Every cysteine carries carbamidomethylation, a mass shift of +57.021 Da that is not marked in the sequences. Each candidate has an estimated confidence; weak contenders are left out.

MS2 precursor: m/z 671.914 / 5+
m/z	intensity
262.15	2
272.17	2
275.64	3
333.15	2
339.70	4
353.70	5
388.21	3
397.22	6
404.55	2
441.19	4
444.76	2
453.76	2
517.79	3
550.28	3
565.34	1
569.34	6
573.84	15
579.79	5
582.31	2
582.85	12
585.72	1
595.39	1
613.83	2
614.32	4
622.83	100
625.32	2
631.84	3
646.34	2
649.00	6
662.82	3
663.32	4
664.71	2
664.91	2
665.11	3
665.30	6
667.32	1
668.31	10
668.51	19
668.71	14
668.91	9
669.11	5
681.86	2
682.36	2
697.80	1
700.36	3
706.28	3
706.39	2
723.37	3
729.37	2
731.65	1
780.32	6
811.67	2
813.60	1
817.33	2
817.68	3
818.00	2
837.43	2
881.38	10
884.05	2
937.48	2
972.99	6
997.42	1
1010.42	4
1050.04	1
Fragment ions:
  262.15 y2
  275.64 y4(2+)
  333.15 y5(2+)
  353.70 b6(2+)
  388.21 b7-H2O(2+)
  397.22 b7(2+)
  441.19 y7(2+)
  444.76 b8-H2O(2+)
  453.76 b8(2+)
  517.79 b9(2+)
  550.28 y4
  569.34 b5
  582.31 b10(2+)
  585.72 y9(2+)
  625.32 b16(3+)
  646.34 b11(2+)
  649.00 b17(3+)
  665.30 y5
  668.31 parent-H2O(5+)
  668.51 parent-NH3(5+)
  668.71 parent-NH3(5+)+i
  668.91 parent-NH3(5+)+2i
  669.11 parent-NH3(5+)+3i
  681.86 b12(2+)
  682.36 b12(2+)+i
  700.36 b19(3+)
  706.28 y12(2+)
  706.39 b6
  729.37 b20(3+)
  731.65 y19(3+)
  780.32 y6
  881.38 y7
  884.05 y23(3+)
  937.48 b16(2+)
  972.99 b17(2+)
  997.42 y17(2+)
  1010.42 y8
  1050.04 b19(2+)
Matches:
1. LREAVHSLQEQAPREEAPGSCETDDCKSR - confident, 99%
Mods: only the fixed ones | Calculated monoisotopic mass: 3354.5317 Da | Protein: NEDD4-binding protein 3 (N4bp3, Q8C7U1) | Organism: Mus musculus | Observed mass: 3354.534 Da | Order not shown by the fragments: L1-V5, P13-E16, P18-G19, C26-K27, S28-R29

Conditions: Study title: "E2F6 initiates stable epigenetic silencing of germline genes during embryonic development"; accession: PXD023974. The sample is from Mus musculus. Conditions of this sample: strain: E14TG2a embryonic stem cells; material: nuclear extract; genotype: control (no tagged E2F6); treatment: anti-HA immunoprecipitation. Run on Q Exactive Plus.